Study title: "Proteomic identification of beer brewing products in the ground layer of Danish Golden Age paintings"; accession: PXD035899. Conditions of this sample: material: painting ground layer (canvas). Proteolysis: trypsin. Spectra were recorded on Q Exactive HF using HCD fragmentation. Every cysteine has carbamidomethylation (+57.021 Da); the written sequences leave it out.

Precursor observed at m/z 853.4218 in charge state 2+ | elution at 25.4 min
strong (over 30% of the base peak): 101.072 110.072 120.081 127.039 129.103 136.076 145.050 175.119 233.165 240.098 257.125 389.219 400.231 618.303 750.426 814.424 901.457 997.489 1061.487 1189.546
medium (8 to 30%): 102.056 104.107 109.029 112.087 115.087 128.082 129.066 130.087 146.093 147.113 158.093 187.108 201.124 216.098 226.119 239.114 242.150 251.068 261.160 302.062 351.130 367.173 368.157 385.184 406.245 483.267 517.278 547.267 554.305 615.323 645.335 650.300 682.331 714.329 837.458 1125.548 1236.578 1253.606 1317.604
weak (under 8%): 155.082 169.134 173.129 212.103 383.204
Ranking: {"FLQQQCSPVAM[Oxidation]PQR": "90%"}
Explained intensity: 66%
Bond coverage: 10 of 13
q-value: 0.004
Measured neutral mass: 1704.829 Da
Assigned peaks: 175.12 y1 | 400.23 y3 | 547.27 y4 | 618.30 y5 | 814.42 y7 | 901.46 y8 | 1061.49 y9 | 1189.55 y10 | 1317.60 y11 | 261.16 b2 | 389.22 b3 | 517.28 b4 | 645.34 b5 | 158.09 y1-NH3 | 383.20 y3-NH3 | 483.27 y4-CH4SO | 554.31 y5-CH4SO | 750.43 y7-CH4SO | 837.46 y8-CH4SO | 997.49 y9-CH4SO | 1125.55 y10-CH4SO | 1253.61 y11-CH4SO | 650.30 y11-H2O²⁺ | 714.33 y12-H2O²⁺ | 233.17 a2 | 226.12 int(PQ) | 242.15 int(LQ) | 257.13 int(QQ) | 385.18 int(QQQ) | 101.07 imm(Q) | 112.09 imm(R-NH3) | 120.08 imm(F)